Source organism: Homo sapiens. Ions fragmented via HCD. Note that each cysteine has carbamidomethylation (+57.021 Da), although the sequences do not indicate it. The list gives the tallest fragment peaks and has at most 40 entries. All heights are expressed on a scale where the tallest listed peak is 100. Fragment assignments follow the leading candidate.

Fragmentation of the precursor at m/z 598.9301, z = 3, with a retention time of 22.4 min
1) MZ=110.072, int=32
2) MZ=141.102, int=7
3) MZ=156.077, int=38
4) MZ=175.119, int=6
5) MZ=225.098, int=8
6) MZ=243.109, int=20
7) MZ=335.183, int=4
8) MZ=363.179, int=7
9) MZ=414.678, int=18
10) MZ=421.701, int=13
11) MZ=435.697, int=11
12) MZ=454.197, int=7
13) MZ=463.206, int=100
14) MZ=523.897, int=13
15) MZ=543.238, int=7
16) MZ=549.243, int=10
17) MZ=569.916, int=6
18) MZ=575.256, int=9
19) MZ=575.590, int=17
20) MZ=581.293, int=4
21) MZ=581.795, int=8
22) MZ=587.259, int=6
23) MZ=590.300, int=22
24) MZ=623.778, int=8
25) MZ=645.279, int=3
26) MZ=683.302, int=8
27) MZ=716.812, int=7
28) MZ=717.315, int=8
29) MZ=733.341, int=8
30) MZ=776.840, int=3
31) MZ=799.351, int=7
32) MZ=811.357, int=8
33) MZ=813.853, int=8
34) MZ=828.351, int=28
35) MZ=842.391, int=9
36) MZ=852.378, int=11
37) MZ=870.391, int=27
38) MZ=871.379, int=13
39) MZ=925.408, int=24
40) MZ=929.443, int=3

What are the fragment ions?
156.077 → y1
243.109 → y2
828.351 → y9
414.678 → y9++
925.408 → y10
463.206 → y10++
575.256 → y12++
623.778 → y13++
716.812 → y15++
523.897 → y16+++
813.853 → y17++
363.179 → b4
549.243 → b6
870.391 → b9
435.697 → b9++
776.840 → b17++
225.098 → y2-H2O
454.197 → y10-H2O++
852.378 → b9-H2O
811.357 → b18-H2O++
141.102 → a2
335.183 → a4
842.391 → a9
110.072 → H immonium
717.315 → y15++ iso1

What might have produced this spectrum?
1. APGHGEPSHPPGGSGTESH	0.99